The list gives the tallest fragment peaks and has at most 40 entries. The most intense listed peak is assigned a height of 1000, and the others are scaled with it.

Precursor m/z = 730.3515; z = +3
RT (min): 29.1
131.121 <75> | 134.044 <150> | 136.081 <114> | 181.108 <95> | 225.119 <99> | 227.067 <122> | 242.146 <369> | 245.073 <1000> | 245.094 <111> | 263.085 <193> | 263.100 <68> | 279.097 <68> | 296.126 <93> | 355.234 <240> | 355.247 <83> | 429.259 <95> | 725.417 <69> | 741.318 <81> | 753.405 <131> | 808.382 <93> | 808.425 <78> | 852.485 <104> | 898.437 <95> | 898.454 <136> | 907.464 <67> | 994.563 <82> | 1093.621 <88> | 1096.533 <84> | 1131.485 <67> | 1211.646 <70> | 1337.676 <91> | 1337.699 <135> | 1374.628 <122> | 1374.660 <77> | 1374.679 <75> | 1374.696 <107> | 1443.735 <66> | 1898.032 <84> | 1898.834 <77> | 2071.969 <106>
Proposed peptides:
1. IQLIQNHFVDEYDPTIED | 99%
Formula: C98H145N23O34
Calculated mass: 2188.0324 Da
Explained intensity: 51%
Backbone bonds with an ion: 9 of 17
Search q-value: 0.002
Neutral mass: 2188.033 Da
Order not fixed by the main ion series: I1-Q2, I4-F8, D10-E11, Y12-D13, P14-T15
Peaks accounted for:
m/z 134.044: y1
m/z 263.085: y2
m/z 242.146: b2
m/z 355.234: b3
m/z 994.563: b8
m/z 1093.621: b9
m/z 1337.676: b11
m/z 808.382: b13^2+
m/z 907.464: b15^2+
m/z 245.073: y2-H2O
m/z 225.119: b2-NH3
m/z 898.437: b15-H2O^2+
m/z 279.097: YD internal

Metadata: The sample derives from Homo sapiens. Recorded for this sample: run type: fraction series; strain: IHW09004; material: HLA-homozygous B lymphoblastoid cells; medium: RPMI with 15% fetal bovine serum and sodium pyruvate; extract: HLA-DQ-bound peptides (SPVL3 antibody affinity eluate); fraction: RP-HPLC fraction 23. Take into account that no protease digestion was applied to these peptides. The peptides were measured on TripleTOF 5600.